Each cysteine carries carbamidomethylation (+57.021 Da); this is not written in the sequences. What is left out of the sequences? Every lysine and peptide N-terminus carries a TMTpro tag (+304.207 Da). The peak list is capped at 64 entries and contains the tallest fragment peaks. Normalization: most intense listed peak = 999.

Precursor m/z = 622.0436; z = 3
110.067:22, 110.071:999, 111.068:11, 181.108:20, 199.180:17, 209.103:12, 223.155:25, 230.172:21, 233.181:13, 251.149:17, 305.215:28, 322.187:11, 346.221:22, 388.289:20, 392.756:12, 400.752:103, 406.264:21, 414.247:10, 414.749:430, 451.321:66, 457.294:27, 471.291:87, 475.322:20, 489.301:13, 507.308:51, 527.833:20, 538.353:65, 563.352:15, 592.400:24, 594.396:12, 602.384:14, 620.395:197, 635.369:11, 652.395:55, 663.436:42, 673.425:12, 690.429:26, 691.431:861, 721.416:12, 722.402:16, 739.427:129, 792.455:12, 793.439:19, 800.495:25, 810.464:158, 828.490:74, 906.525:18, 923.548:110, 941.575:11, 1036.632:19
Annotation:
451.321 → y1
538.353 → y2
652.395 → y3
739.427 → y4
810.464 → y5
923.548 → y6
1036.632 → y7
406.264 → b1
507.308 → b2
620.395 → b3
691.431 → b4
828.490 → b5
414.749 → b5++
941.575 → b6
471.291 → b6++
527.833 → b7++
563.352 → b8++
635.369 → y3-NH3
721.416 → y4-H2O
722.402 → y4-NH3
792.455 → y5-H2O
793.439 → y5-NH3
906.525 → y6-NH3
489.301 → b2-H2O
602.384 → b3-H2O
673.425 → b4-H2O
592.400 → a3
663.436 → a4
800.495 → a5
181.108 → int(AH-CO)
209.103 → int(AH)
223.155 → int(HI-CO)
251.149 → int(HI)
322.187 → int(LAH)
110.071 → imm. H
305.215 → whole tag
First choice: TTLAHIIASNSK
ID confidence: firm, 99%
Modifications: only the fixed ones; Intensity explained: 92%; Organism: Homo sapiens; Measured neutral mass: 1863.109 Da; Residues the ladder does not order: none

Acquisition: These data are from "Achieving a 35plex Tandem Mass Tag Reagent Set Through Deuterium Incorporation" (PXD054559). The sample derives from Homo sapiens. Sample details: material: cells. Enzyme: trypsin. Fragmentation used: HCD.